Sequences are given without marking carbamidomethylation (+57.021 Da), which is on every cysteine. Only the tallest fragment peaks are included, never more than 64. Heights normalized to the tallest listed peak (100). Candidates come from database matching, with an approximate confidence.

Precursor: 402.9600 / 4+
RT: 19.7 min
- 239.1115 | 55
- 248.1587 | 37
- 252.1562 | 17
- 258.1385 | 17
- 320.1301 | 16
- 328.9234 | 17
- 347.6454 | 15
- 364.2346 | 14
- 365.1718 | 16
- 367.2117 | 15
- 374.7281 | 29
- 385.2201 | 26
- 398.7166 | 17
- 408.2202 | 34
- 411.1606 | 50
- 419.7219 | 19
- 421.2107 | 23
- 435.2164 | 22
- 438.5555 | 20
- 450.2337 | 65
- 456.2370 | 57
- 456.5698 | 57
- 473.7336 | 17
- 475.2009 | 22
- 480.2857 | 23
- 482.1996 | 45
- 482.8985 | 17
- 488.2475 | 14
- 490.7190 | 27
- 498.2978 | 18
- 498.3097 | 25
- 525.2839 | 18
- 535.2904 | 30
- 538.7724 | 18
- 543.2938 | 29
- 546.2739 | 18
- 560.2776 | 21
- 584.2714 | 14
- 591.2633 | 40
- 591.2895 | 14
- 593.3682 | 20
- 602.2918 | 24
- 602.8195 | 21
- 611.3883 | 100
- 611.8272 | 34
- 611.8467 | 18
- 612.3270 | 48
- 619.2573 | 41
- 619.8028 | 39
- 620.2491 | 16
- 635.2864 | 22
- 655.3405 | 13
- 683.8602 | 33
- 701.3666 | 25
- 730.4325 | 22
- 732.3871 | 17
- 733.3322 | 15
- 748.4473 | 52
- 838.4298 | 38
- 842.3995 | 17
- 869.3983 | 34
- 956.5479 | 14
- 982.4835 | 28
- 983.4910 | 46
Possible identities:
1. ELGSHEAHHLLHTK (firm)
Modified residues: none | Calculated mass: 1607.8168 Da | Matched intensity: 45% | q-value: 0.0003 | Protein match: NAD(P)H-quinone oxidoreductase subunit I, chloroplastic (NEF87_001209, A0ABY6HR14) | Protein positions: 556-569 | Organism: Candidatus Lokiarchaeum | Neutral mass: 1607.811 Da | Order not shown by the fragments: E1-L2, A7-H8
Peak identities:
y2 248.16
HLL internal 364.23
y3-H2O 367.21
y6^2 374.73
y3 385.22
y10^3 408.22
GSHE internal 411.16
y12^3 456.24
y12^3 13C 456.57
y4-H2O 480.29
b13^3 488.25
b9-H2O^2 490.72
y4 498.30
y9^2 543.29
y5-H2O 593.37
y10-H2O^2 602.82
y5 611.39
y10^2 611.83
y10^2 13C 612.33
b6-H2O 635.29
y11^2 655.34
y12^2 683.86
y6-H2O 730.43
y6 748.45
y8 956.55

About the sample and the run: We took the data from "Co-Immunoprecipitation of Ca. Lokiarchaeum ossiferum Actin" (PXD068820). In terms of species, the sample is from Candidatus Lokiarchaeum ossiferum. Sample conditions: material: formaldehyde-crosslinked cell lysate; treatment: IgG beads (control); extract: immunoprecipitation, on-bead digest. Cleaved with trypsin. The experiment used timsTOF HT as its mass spectrometer.